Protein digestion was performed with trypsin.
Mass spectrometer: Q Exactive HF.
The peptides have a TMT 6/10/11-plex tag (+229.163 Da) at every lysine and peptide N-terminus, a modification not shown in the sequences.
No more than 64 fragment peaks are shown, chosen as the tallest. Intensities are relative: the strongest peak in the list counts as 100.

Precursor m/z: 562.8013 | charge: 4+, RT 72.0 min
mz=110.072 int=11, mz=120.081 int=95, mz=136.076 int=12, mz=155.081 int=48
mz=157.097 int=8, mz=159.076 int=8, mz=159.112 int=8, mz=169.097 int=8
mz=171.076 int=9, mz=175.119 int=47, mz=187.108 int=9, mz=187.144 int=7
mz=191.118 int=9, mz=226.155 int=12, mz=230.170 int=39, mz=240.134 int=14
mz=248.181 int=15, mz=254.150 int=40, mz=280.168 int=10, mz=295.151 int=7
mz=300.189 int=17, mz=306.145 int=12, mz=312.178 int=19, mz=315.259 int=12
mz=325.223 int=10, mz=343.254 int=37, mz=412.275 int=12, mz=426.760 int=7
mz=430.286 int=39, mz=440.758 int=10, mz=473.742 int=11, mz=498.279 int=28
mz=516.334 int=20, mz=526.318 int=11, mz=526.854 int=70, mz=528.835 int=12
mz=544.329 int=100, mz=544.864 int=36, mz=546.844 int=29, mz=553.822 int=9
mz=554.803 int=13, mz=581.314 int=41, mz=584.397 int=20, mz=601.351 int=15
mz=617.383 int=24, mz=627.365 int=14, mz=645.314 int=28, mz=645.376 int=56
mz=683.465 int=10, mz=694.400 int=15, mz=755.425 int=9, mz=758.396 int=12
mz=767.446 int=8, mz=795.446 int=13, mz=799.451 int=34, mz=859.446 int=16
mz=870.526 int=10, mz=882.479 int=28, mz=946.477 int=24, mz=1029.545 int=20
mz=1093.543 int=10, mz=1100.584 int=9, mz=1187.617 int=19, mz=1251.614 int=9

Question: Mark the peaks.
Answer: {"y1 +R": 175.12, "y2 +H": 312.18, "y4 +SV": 498.28, "y5 +M[Oxidation]": 645.31, "y6 +I": 758.40, "y7 +T": 859.45, "y8 +S": 946.48, "y8²⁺": 473.74, "y9 +F": 1093.54, "y11 +SA": 1251.61, "b1 +L": 343.25, "b2 +S": 430.29, "b3 +N": 544.33, "b4 +T": 645.38, "b6 +PG": 799.45, "y2-NH3": 295.15, "y5-CH4SO": 581.31, "y6-CH4SO": 694.40, "y7-CH4SO": 795.45, "y8-CH4SO": 882.48, "y9-CH4SO": 1029.55, "y10-CH4SO": 1100.58, "y11-CH4SO": 1187.62, "b2-H2O": 412.28, "b3-H2O": 526.32, "b4-H2O": 627.37, "a1": 315.26, "a3": 516.33, "a4": 617.38, "int PG": 155.08, "int GV": 157.10, "int SA": 159.08, "int VS-CO": 159.11, "int VS-H2O": 169.10, "int VS": 187.11, "int PGV": 254.15, "int SAF": 306.15, "imm(H)": 110.07, "imm(F)": 120.08, "cleaved tag": 230.17}

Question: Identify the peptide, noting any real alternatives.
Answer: LSNTPGVVSAFSTIM[Oxidation]SVHR (very strong)